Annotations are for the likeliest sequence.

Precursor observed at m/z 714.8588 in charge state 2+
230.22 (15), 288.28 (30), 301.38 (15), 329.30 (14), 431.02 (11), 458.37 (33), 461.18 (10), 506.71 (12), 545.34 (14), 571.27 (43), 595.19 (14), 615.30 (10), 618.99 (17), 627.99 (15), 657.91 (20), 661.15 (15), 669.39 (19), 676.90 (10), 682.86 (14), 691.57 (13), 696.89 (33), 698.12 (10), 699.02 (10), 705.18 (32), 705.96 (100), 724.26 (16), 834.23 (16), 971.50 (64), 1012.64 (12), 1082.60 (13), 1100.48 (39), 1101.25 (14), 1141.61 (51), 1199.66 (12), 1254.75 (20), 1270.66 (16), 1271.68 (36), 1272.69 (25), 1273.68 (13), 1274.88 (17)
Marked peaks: y2 (288.28) | y4 (545.34) | y7 (971.50) | y8 (1100.48) | b1 (329.30) | b2 (458.37) | b6 (1012.64) | b7 (1141.61) | b7^2+ (571.27) | b8 (1254.75) | b8^2+ (627.99) | y8-18 (1082.60) | a1 (301.38) | prec-18^2+ (705.96)
ID: (+229.16)-VEHEC(+57.02)QELR - 0.99
Modified residues: a TMT 6/10/11-plex tag on the N-terminus and carbamidomethylation on C5
Theoretical neutral mass: 1427.7030 Da
Mass error: +0.0 ppm
Intensity explained: 52%
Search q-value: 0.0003
From protein: Flagellar-associated protein (PAPYR_5659, A0ABQ8ULV6)
Position in protein: 372-380
Protein's organism: Paratrimastix pyriformis
Measured neutral mass: 1427.703 Da
Order not shown by the fragments: H3-C5

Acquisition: Source species: Paratrimastix pyriformis. Experimental condition: material: cells; tmt channels: differential centrifugation subcellular fractions (LOPIT). Enzyme used for proteolysis: trypsin. The fragmentation method was CID, and the measurements were made on Orbitrap Fusion. Expect fragment mass errors of up to 0.5 m/z.